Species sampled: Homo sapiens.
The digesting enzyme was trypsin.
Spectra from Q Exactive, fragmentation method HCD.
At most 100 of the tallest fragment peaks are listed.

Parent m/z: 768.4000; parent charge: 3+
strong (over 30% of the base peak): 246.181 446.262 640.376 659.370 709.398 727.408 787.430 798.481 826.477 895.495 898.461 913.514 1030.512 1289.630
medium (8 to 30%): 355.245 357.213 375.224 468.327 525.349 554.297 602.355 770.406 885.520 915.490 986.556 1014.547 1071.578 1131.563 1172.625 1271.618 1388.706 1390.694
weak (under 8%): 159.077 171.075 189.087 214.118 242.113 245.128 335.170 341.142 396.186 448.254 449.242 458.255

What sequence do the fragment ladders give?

From precursor m/z 768.4000 and charge 3+, the neutral mass comes to 2302.178 Da.

y ions, from the C-terminus, starting at water plus a proton (19.018):
y2 246.181: +227.163 = possibly K + V
y3 375.224: +129.043 = E
y4 446.262: +71.038 = A
y? 602.355: +156.093 = possibly R, or G + V
y? 659.370: +57.015 = G
y? 787.430: +128.060 = Q
y? 915.490: +128.060 = Q
y? 1030.512: +115.022 = D
y? 1131.563: +101.051 = T
y? 1289.630: +158.067 = possibly A + S, or G + T
y? 1390.694: +101.064 = T
Spacing between the final y ion and MH+: 912.49 = a gap, not read here

b series, read from the N-terminus, starting from a proton (1.007):
b? 355.245: +354.238 = a gap, not read here
b? 468.327: +113.082 = L/I
b? 525.349: +57.022 = G
b? 640.376: +115.027 = D
b? 727.408: +87.032 = S
b? 826.477: +99.069 = V
b? 913.514: +87.037 = S
b? 1014.547: +101.033 = T
b? 1071.578: +57.031 = G
b? 1172.625: +101.047 = T
b? 1388.706: +216.081 = possibly D + T, or E + S

Partial sequence: [354.238]LGDSVSTGTTDQQG[156.093]AE[227.163]. I and L are not distinguished.

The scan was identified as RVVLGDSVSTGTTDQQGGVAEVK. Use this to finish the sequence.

- RVV: calculated 354.238, observed 354.238
- GV: calculated 156.090, observed 156.093
- VK: calculated 227.163, observed 227.163
Total: 2302.176 Da calculated, 2302.178 Da from the precursor.

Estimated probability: 0.99
Marked peaks: 159.077 -> internal-TG, 171.075 -> internal-ST-H2O, 189.087 -> internal-ST, 214.118 -> internal-GGV, 246.181 -> y2, 355.245 -> b3, 357.213 -> y3-H2O, 375.224 -> y3, 446.262 -> y4, 448.254 -> b9-H2O++, 449.242 -> y9-H2O++, 468.327 -> b4, 525.349 -> b5, 602.355 -> y6, 640.376 -> b6, 659.370 -> y7, 709.398 -> b7-H2O, 727.408 -> b7, 770.406 -> y8-NH3, 787.430 -> y8, 798.481 -> a8, 826.477 -> b8, 885.520 -> a9, 895.495 -> b9-H2O, 898.461 -> y9-NH3, 913.514 -> b9, 915.490 -> y9, 986.556 -> a10, 1014.547 -> b10, 1030.512 -> y10, 1071.578 -> b11, 1131.563 -> y11, 1172.625 -> b12, 1271.618 -> y13-H2O, 1289.630 -> y13, 1388.706 -> b14, 1390.694 -> y14